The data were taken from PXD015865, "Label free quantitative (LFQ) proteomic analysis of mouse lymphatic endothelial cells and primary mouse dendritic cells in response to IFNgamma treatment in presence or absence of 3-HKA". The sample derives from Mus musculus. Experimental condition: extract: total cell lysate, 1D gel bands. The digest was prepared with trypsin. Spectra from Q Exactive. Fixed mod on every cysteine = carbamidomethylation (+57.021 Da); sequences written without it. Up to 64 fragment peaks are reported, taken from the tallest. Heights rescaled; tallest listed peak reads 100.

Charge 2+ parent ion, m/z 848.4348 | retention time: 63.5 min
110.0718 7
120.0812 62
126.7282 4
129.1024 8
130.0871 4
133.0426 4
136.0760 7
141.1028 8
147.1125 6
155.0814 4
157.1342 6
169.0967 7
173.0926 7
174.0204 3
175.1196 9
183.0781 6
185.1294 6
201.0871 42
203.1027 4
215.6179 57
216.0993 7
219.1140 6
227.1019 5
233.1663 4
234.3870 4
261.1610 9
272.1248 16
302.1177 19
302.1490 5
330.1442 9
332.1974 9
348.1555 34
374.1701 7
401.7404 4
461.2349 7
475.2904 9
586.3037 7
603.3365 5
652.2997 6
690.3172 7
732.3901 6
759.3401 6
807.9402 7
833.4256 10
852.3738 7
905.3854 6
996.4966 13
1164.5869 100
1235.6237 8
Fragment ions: 147.1125 (y1); 475.2904 (y4); 603.3365 (y5); 732.3901 (y6); 833.4256 (y7); 996.4966 (y8); 1164.5869 (y10); 1235.6237 (y11); 201.0871 (b2); 348.1555 (b3); 461.2349 (b4); 129.1024 (y1-H2O); 130.0871 (y1-NH3); 183.0781 (b2-H2O); 330.1442 (b3-H2O); 173.0926 (a2); 141.1028 (AP-CO internal); 157.1342 (LA-CO internal); 169.0967 (AP internal); 185.1294 (LA internal); 216.0993 (QS internal); 219.1140 (AF internal); 233.1663 (FL-CO internal); 261.1610 (FL internal); 332.1974 (AFL internal); 120.0812 (imm. F); 136.0760 (imm. Y)
Suggested sequence: EAFLAPAYTEQSQIK, secure
Precursor error: +2.1 ppm
Cleavages seen: 10 of 14
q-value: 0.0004
Source protein: Gamma-secretase subunit PEN-2 (Psenen, Q9CQR7)
Position in protein: 40-54
Organism: Mus musculus
Precursor neutral mass: 1694.855 Da
Residues the ladder does not order: E1-A2, P6-A7, S12-I14